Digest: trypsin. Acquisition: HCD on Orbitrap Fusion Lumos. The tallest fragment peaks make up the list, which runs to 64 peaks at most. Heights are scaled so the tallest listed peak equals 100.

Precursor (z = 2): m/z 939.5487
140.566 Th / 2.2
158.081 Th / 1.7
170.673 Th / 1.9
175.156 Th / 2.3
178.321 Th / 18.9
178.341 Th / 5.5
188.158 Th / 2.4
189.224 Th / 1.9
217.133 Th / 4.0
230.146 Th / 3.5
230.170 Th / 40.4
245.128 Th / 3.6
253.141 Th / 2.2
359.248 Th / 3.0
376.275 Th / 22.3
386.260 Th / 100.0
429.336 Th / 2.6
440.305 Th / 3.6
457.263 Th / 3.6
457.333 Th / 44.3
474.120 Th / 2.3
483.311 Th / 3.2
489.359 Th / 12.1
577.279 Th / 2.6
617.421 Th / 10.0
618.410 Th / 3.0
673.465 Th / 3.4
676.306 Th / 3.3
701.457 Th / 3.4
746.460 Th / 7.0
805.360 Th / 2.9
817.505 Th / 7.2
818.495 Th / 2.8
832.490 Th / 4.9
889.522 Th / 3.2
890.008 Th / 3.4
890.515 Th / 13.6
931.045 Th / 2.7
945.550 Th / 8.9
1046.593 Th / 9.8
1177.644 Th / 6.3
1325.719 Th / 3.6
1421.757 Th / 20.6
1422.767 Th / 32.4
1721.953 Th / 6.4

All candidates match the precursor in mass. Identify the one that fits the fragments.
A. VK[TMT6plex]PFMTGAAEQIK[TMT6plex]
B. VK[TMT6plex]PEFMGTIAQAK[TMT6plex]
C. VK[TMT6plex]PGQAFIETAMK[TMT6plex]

Candidate A: VK[TMT6plex]PFMTGAAEQIK[TMT6plex]. Matched b and y ion counts: 13 for A, 4 for B and 4 for C.

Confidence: 0.99
Fragment assignments: {"y1 +K[TMT6plex]": 376.275, "y2 +I": 489.359, "y3 +Q": 617.421, "y4 +E": 746.460, "y5 +A": 817.505, "y7 +GA": 945.550, "y8 +T": 1046.593, "y9 +M": 1177.644, "y11 +PF": 1421.757, "y12 2+ +K[TMT6plex]": 890.008, "b2 +VK[TMT6plex]": 457.333, "b4 +PF": 701.457, "b5 +M": 832.490, "y1-NH3": 359.248, "b2-NH3": 440.305, "a2": 429.336, "parent-NH3 2+": 931.045, "intact tag": 230.170, "y11 M+1": 1422.767}